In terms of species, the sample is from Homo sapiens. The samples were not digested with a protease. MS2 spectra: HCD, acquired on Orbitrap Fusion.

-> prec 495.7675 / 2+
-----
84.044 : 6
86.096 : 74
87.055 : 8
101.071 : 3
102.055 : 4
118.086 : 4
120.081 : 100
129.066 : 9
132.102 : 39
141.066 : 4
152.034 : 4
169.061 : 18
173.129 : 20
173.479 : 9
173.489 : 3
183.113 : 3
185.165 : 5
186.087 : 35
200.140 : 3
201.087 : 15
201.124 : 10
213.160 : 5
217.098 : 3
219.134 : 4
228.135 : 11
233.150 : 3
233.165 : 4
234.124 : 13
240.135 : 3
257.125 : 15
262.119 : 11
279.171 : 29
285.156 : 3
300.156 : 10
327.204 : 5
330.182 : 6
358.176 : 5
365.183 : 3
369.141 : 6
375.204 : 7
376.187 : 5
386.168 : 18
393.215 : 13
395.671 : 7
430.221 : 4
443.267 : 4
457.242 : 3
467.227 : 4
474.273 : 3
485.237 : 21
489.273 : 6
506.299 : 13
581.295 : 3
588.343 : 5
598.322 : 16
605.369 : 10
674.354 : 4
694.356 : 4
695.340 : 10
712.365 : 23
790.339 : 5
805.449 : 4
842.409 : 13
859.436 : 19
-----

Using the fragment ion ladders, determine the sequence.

From precursor m/z 495.7675 and charge 2+, the neutral mass comes to 989.520 Da.

Start at 19.018 (water plus a proton) and follow the y series from the C-terminus:
y1 132.102: +113.084 = L/I
y2 279.171: +147.069 = F
y3 393.215: +114.044 = N
y4 506.299: +113.084 = L/I
y5 605.369: +99.070 = V
y7 805.449: +200.080 = possibly A + E, or C + P (order not shown)
Taking the last y ion from MH+ leaves 185.08 = possibly A + N, or G + Q (order not shown)

We read the b series from the N-terminus, starting from a proton (1.007):
b2 186.087: +185.080 = possibly A + N, or G + Q (order not shown)
b3 257.125: +71.038 = A
b4 386.168: +129.043 = E
b5 485.237: +99.069 = V
b6 598.322: +113.085 = L/I
b7 712.365: +114.043 = N
b8 859.436: +147.071 = F
Last b -> MH+ - H2O (whole peptide): 113.08 = L/I

These singly charged ions give only part of the sequence: [185.080]AEVLNFL. Read L as L or I.

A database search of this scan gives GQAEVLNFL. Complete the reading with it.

GQ weighs 185.080, for the gap of 185.080.
Calculated mass 989.518 Da; observed 989.520 Da.

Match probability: 99%
Peak labels: immonium F at 120.081, immonium L/I at 86.096, y1 at 132.102, b2 at 186.087, y2 at 279.171, b7 at 712.365, b5 at 485.237, b8 at 859.436, b4 at 386.168, b2-NH3 at 169.061, b6 at 598.322, int(AE) at 201.087, b3 at 257.125, y4 at 506.299, y3 at 393.215, b8-NH3 at 842.409, int(NF-CO) at 234.124, int(NF) at 262.119, int(LN) at 228.135, int(AEV) at 300.156, y5 at 605.369, b7-NH3 at 695.340, immonium N at 87.055, y3-H2O at 375.204, y4-NH3 at 489.273, b4-NH3 at 369.141, immonium E-H2O at 84.044, int(VL) at 213.160, y5-NH3 at 588.343, a4 at 358.176, y3-NH3 at 376.187, int(VL-CO) at 185.165, int(VLN) at 327.204, b5-H2O at 467.227, y7 at 805.449, immonium E at 102.055, b7-H2O at 694.356, a5 at 457.242, int(VLNF) at 474.273, b6-NH3 at 581.295, immonium Q at 101.071, int(LN-CO) at 200.140